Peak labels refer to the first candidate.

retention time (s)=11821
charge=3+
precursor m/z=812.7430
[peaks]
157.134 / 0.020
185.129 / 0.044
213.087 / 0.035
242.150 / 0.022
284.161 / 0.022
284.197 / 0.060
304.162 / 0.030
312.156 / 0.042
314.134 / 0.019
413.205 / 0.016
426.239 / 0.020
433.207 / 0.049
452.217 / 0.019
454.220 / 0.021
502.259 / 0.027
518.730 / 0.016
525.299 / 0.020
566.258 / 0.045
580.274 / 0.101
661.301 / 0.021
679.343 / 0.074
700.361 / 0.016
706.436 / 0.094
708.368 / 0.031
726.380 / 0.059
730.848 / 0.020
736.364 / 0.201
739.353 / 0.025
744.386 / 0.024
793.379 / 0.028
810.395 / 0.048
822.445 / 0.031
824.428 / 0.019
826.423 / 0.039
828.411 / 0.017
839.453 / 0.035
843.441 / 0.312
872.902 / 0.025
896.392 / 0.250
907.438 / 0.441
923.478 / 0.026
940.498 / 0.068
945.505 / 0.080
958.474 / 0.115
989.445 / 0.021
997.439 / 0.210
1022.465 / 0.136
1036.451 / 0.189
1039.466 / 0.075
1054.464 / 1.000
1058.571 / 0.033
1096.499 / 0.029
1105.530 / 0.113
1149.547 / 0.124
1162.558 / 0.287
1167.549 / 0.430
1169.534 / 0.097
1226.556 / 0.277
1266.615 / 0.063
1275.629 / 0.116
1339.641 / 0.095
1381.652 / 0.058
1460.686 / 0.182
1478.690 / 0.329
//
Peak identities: 213.09 (int(PD)), 242.15 (b2), 304.16 (y2), 312.16 (int(PDV)), 314.13 (int(TPD)), 413.21 (int(TPDV)), 426.24 (b4-H2O), 433.21 (y3), 518.73 (y9-H2O^2), 525.30 (b5-H2O), 580.27 (y4), 679.34 (y5), 726.38 (b7-H2O), 730.85 (y13-H2O^2), 736.36 (y6), 744.39 (b7), 896.39 (y7), 997.44 (y8), 1036.45 (y9-H2O), 1054.46 (y9), 1149.55 (y10-H2O), 1167.55 (y10), 1266.62 (y11), 1381.65 (y12), 1460.69 (y13-H2O), 1478.69 (y13)
Match: IQTTVNSITPDVLGTC(+57.02)GVFEER
Match probability: 99%
Modified residues: carbamidomethylation on C16
Mass error: +2.8 ppm
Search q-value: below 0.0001
Source protein: T-complex protein 1 subunit eta (BN1205_054440, A0A125YFZ4)
Protein positions: 332-353
Order taken from the database: I1-Q2, T3-S7, I8-T9, E21-R22
Apparently also in the isolation window: AIVLGFDPMLNSM(+15.99)AK (2+), giving 185.13 (b2), 284.20 (b3), 452.22 (y4), 566.26 (y5), 907.44 (y8), 1022.47 (y9), 1169.53 (y10), 1226.56 (y11), 1339.64 (y12)

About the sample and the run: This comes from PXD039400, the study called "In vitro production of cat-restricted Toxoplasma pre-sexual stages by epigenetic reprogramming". Species in the dataset: Homo sapiens and Toxoplasma gondii RH. Digestion was done with trypsin. Instrument used: Q Exactive HF.